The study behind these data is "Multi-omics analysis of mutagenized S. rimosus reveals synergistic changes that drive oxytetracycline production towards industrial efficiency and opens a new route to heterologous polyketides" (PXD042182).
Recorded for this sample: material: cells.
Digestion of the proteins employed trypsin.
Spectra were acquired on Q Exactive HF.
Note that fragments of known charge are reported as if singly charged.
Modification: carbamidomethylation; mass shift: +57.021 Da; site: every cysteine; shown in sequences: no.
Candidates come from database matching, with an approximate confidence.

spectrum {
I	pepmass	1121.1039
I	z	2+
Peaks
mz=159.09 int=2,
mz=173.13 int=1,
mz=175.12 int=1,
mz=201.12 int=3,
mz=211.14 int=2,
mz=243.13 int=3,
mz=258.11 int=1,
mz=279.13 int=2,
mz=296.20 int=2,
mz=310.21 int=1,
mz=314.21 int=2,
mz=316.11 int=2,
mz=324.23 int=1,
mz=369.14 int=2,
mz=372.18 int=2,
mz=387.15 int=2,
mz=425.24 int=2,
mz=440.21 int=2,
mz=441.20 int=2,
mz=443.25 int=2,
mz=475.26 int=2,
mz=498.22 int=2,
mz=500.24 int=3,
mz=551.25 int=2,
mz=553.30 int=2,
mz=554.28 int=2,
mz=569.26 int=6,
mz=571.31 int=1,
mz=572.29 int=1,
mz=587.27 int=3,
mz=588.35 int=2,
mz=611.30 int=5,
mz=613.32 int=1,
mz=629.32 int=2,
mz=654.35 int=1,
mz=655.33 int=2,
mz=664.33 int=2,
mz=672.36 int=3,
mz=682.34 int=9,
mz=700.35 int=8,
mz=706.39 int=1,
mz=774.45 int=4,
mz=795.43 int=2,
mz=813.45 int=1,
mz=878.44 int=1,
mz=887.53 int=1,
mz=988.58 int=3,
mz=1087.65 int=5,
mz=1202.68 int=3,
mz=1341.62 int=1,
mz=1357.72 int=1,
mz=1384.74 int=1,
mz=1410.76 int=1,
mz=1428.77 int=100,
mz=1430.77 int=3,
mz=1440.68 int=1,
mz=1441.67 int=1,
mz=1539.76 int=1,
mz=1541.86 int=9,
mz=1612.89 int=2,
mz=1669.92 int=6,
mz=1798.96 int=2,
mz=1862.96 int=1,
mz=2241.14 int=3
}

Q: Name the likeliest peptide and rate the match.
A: {"SIIEEGAIPEDVTISVLTQAR": 0.99}

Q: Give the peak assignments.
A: y13 (1428.77), y14 (1541.86), b7-H2O (682.34), b7 (700.35), y16 (1669.92), y10 (1087.65), b6-H2O (611.30), y7 (774.45), y9 (988.58), IE internal (243.13), b2 (201.12), a7 (672.36), y11 (1202.68), y15 (1612.89), EEGA internal (387.15), b6 (629.32), b3 (314.21), y17 (1798.96), b4 (443.25), IEE internal (372.18), IP internal (211.14), y5 (588.35), EEG internal (316.11), b8-H2O (795.43), b5-H2O (554.28), PEDVTI internal (655.33), PEDV internal (441.20), b3-H2O (296.20), y4 (475.26), b4-H2O (425.24), y13-H2O (1410.76), b5 (572.29), a2 (173.13), EGA internal (258.11), y1 (175.12), y8 (887.53)

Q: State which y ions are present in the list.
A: y1, y4, y5, y7, y8, y9, y10, y11, y13, y14, y15, y16 and y17.

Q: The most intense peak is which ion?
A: It is y13 at m/z 1428.77: the last 13 residues (PEDVTISVLTQAR), charge 1+.

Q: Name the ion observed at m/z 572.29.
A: The peak at m/z 572.29 belongs to b5, i.e. the first 5 residues (SIIEE), charge 1+.

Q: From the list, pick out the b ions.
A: b2, b3, b4, b5, b6 and b7.